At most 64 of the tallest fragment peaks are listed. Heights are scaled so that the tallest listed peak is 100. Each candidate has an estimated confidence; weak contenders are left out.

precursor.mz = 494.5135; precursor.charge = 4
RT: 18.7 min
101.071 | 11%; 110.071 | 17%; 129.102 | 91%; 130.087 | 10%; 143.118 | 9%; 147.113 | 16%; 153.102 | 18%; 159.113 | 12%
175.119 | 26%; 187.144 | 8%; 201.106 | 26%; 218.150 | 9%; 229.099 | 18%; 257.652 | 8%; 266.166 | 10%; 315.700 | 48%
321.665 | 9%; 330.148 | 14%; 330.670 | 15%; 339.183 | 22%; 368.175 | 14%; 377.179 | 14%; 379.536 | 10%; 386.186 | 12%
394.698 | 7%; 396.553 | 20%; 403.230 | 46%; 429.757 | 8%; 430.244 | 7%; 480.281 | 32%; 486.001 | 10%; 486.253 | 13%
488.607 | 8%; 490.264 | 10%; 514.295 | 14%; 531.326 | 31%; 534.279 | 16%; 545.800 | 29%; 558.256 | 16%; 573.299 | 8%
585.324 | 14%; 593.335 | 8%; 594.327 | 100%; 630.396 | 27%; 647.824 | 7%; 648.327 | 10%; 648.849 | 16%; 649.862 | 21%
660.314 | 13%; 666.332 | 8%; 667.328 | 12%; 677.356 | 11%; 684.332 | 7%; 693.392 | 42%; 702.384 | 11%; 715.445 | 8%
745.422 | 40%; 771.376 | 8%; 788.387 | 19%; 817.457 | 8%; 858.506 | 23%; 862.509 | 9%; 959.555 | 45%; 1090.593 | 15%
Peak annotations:
101.071  immonium Q
175.119  y1
201.106  int. PM-CO
229.099  int. PM
257.652  y4-NH3++
266.166  y4++
315.700  y5++
321.665  b7-H2O++
330.148  int. PMT
330.670  b7++
386.186  b8-NH3++
394.698  b8++
396.553  y10+++
403.230  y3
429.757  y7++
480.281  y8++
514.295  y4-NH3
531.326  y4
545.800  y9++
558.256  int. PMTLD
573.299  b6
585.324  y10-H2O++
594.327  y10++
630.396  y5
745.422  y6
788.387  b8
858.506  y7
959.555  y8
1090.593  y9
Candidates, best first: {"KGKDGSSQPMTLDVKLDR": "firm, 99%"}
Modified residues: none
Chemical formula: C82H143N25O29S
Monoisotopic mass: 1974.0204 Da
Precursor mass error: +2.3 ppm
Backbone bonds with an ion: 11 of 17
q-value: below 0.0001
Protein's organism: Akkermansia muciniphila

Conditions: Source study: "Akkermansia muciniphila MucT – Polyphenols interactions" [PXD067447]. The sample material stems from Akkermansia muciniphila ATCC BAA-835. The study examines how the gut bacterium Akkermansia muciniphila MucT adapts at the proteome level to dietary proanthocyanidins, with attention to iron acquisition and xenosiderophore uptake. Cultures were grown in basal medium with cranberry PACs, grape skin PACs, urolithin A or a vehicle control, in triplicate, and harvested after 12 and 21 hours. Sample conditions: strain: MucT (ATCC BAA-835); material: cells; medium: basal medium; treatment: vehicle control; time: 21 h. enzyme=trypsin. The mass spectrometer used was Orbitrap Exploris 480, with HCD as the fragmentation method.